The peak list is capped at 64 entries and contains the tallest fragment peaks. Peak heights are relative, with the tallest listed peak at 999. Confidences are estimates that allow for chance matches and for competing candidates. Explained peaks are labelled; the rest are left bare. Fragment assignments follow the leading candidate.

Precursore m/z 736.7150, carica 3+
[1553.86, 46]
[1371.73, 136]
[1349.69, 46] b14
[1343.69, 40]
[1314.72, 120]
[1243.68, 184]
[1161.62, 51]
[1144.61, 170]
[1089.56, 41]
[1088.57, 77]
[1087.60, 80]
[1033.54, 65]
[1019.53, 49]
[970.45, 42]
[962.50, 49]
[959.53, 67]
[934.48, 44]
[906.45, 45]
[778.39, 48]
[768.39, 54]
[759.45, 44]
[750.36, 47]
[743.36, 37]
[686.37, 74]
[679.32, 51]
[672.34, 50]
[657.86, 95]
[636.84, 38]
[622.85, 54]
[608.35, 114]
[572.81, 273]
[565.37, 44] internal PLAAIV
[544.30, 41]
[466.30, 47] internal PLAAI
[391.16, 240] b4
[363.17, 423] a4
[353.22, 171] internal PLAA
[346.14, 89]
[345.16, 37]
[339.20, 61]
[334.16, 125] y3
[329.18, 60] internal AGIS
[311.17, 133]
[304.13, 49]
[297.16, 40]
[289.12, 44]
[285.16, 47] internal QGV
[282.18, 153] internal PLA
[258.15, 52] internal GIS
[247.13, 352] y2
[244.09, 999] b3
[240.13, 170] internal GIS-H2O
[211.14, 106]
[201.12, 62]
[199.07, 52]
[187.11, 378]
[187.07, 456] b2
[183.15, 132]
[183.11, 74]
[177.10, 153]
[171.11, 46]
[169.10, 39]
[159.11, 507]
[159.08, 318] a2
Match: DAGFPLAAIVGHAEQGVAGISVE
Estimated probability: 90%
PTMs: none
Mass error: +0.4 ppm
Share of listed intensity explained: 46%
Cleavages seen: 6 of 22
Protein: Selenide, water dikinase (selD, A1B5L3)
Precursor neutral mass: 2207.123 Da
Stretches of unproven order: D1-A2, P5-E14, Q15-I20, V22-E23

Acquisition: In terms of species, the sample is from Paracoccus denitrificans PD1222. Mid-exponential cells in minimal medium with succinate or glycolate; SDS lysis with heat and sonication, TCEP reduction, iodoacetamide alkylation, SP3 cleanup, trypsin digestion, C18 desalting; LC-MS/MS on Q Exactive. Sample conditions: strain: PD1222; material: cells; time: mid-exponential phase; extract: SDS lysate, tryptic peptides (SP3). The enzyme used for digestion was trypsin. What were the spectra measured on? Q Exactive.